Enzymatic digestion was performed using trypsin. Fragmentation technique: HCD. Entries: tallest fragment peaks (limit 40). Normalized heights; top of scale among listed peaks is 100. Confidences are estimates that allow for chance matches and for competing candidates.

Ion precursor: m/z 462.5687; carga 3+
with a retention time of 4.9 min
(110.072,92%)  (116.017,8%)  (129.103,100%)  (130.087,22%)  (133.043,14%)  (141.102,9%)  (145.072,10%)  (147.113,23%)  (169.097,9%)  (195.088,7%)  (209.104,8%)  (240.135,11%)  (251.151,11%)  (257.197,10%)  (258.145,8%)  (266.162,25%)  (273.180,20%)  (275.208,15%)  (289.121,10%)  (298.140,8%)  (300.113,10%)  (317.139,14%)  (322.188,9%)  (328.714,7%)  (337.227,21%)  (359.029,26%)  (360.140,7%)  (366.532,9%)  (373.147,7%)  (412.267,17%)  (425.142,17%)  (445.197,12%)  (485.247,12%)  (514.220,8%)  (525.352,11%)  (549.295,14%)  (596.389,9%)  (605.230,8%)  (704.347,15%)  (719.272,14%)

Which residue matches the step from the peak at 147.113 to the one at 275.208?
For a gap of 128.095, the match is lysine (K), with residue mass 128.095.

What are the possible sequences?
C(+57.02)RQC(+57.02)NAAIHKK
Confidence: 0.99

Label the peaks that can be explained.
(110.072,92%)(Imm-H)  (116.017,8%)(unassigned)  (129.103,100%)(y1-H2O)  (130.087,22%)(y1-NH3)  (133.043,14%)(a1)  (141.102,9%)(unassigned)  (145.072,10%)(unassigned)  (147.113,23%)(y1)  (169.097,9%)(unassigned)  (195.088,7%)(unassigned)  (209.104,8%)(unassigned)  (240.135,11%)(unassigned)  (251.151,11%)(int(IH))  (257.197,10%)(y2-H2O)  (258.145,8%)(unassigned)  (266.162,25%)(int(HK))  (273.180,20%)(unassigned)  (275.208,15%)(y2)  (289.121,10%)(unassigned)  (298.140,8%)(unassigned)  (300.113,10%)(b2-NH3)  (317.139,14%)(b2)  (322.188,9%)(int(AIH))  (328.714,7%)(unassigned)  (337.227,21%)(unassigned)  (359.029,26%)(unassigned)  (360.140,7%)(b5^2+)  (366.532,9%)(unassigned)  (373.147,7%)(unassigned)  (412.267,17%)(y3)  (425.142,17%)(unassigned)  (445.197,12%)(b3)  (485.247,12%)(unassigned)  (514.220,8%)(unassigned)  (525.352,11%)(y4)  (549.295,14%)(unassigned)  (596.389,9%)(y5)  (605.230,8%)(b4)  (704.347,15%)(unassigned)  (719.272,14%)(b5)